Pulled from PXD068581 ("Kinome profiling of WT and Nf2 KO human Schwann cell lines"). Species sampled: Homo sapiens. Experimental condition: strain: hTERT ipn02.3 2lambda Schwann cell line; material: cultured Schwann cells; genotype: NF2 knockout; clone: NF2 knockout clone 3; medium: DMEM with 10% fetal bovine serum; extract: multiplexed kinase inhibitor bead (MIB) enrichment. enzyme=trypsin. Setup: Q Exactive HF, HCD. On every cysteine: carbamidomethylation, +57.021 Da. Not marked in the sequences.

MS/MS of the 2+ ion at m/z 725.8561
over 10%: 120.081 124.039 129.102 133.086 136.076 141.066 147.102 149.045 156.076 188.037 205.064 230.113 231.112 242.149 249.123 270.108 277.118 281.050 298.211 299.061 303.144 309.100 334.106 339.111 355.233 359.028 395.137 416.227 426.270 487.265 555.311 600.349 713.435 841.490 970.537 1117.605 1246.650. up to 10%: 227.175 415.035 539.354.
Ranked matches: {"GM(ox)EFEGAIIALFH": "almost certain"}
Chemical formula: C67H99N15O19S | Mass error: +1.0 ppm | Explained intensity: 60% | Backbone bonds with an ion: 10 of 12 | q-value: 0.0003 | Organism: Homo sapiens | Observed mass: 1449.698 Da | Stretches of unproven order: G1-M2, G6-A7
Fragment matches: 156.08 = y1+, 205.06 = b2+, 303.14 = y2+, 334.11 = b3+, 487.27 = y4+, 120.08 = imm. F, 270.11 = b3-CH4SO+, 841.49 = y8+, 600.35 = y5+, 416.23 = y3+, 141.07 = b2-CH4SO+, 970.54 = y9+, 1117.61 = y10+, 242.15 = int(GAI), 355.23 = int(GAII), 249.12 = int(EF-CO), 1246.65 = y11+, 298.21 = int(AII), 713.44 = y6+, 277.12 = int(EF), 227.18 = int(II)